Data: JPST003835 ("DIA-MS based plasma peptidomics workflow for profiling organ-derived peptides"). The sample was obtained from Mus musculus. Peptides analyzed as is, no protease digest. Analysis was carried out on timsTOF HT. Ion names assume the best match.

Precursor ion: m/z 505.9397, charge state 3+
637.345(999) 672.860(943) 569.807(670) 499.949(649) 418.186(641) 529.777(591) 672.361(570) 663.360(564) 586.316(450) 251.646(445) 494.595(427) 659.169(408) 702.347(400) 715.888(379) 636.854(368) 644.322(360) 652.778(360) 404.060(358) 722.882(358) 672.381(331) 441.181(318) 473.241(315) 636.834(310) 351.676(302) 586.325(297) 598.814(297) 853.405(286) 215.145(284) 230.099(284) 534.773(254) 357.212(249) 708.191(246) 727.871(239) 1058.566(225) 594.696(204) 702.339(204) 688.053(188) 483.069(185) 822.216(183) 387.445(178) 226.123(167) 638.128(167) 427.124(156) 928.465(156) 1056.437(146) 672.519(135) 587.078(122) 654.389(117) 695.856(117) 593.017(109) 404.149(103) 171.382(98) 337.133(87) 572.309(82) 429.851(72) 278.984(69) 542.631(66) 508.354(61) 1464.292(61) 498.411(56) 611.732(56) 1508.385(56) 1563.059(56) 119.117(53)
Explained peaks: y6 at 702.339 | y6^2 at 351.676 | y8^2 at 473.241 | y9 at 1058.566 | y9^2 at 529.777 | y10^2 at 586.316 | y11^2 at 636.834 | y12^2 at 672.361 | y13^2 at 722.882 | y12-H2O^2 at 663.360 | b3-H2O at 226.123 | internal LDK at 357.212
Possible sequences:
1. ATATILDKPEDRVS	high
Elemental formula: C64H110N18O24; Share of listed intensity explained: 24%; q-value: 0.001; Taxon: Mus musculus; Neutral mass: 1514.797 Da